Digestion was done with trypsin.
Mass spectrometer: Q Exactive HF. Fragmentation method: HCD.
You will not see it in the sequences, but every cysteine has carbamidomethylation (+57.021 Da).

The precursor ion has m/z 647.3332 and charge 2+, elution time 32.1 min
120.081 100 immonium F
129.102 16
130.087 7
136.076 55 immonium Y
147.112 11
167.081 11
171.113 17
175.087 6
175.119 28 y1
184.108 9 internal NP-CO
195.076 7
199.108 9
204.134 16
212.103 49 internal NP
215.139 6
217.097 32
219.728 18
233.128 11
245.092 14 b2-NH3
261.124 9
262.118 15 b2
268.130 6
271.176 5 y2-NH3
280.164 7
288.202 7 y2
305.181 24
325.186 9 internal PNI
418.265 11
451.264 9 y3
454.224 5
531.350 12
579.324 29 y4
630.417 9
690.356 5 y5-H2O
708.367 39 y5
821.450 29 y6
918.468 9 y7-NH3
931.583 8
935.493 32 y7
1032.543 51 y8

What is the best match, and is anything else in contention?
- FNPNIEQYLR	99%